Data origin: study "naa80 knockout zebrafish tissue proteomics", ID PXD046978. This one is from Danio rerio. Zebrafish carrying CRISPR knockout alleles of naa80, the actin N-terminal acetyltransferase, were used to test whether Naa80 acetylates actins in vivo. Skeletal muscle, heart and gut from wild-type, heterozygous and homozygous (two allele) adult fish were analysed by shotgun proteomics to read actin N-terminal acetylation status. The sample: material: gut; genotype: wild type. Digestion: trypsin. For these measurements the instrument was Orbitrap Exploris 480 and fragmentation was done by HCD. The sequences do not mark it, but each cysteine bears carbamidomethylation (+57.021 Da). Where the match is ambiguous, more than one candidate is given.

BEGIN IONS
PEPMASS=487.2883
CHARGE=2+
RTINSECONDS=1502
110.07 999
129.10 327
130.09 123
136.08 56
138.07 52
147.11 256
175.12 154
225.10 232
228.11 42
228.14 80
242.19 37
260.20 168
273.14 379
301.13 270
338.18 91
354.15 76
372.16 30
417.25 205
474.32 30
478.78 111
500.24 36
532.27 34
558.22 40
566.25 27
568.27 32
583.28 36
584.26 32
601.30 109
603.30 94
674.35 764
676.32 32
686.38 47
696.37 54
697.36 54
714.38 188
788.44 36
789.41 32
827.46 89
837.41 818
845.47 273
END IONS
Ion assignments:
- y1-H2O, 129.10
- y8, 845.47
- y1, 147.11
- b7, 714.38
- y2, 260.20
- y1-NH3, 130.09
- precursor-NH3^2+, 478.78
- b6, 601.30
- b8, 827.46
- b7-NH3, 697.36
- b7-H2O, 696.37
- a7, 686.38
- y2-H2O, 242.19
- y7, 788.44
- b6-H2O, 583.28
- b5, 500.24
- b6-NH3, 584.26
- y4, 474.32
Rank 1: KGNAETILK
Estimated probability: 0.99
Formula: C42H76N12O14
Calculated mass: 972.5604 Da
Precursor error: +1.7 ppm
Intensity explained: 31%
Cleavages seen: 6 of 8
Source protein: Apolipoprotein Bb, tandem duplicate 1 isoform X1 (apobb.1, A0A8M2B7H0)
Neutral mass: 972.562 Da
Peptide ends: one end was not made by the enzyme